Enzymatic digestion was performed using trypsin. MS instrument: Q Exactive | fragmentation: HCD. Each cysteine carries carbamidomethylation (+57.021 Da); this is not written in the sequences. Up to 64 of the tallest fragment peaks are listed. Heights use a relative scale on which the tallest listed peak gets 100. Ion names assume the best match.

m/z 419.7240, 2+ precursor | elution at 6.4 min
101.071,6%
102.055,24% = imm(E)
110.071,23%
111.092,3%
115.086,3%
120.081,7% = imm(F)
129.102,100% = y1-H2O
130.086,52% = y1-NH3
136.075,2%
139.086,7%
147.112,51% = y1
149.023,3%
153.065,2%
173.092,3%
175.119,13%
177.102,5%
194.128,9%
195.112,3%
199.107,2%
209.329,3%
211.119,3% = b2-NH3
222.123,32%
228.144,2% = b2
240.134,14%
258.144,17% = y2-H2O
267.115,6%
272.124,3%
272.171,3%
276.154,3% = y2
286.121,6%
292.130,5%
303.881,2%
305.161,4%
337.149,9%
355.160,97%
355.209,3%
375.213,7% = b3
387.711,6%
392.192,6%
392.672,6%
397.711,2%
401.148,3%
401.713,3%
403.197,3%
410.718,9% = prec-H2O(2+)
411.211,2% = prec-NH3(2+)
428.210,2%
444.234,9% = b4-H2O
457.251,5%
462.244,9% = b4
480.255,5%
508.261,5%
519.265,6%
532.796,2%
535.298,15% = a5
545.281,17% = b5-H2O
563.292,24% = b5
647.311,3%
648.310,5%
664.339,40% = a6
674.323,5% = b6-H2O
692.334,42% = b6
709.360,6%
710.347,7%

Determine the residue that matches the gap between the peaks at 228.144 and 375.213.
For a gap of 147.069, the match is phenylalanine (F), with residue mass 147.068.

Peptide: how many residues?
7 amino acid residues.

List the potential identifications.
RAFSTEK 95%

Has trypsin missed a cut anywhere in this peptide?
The count is 1, after R1.

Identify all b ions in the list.
b2, b3, b4, b5 and b6.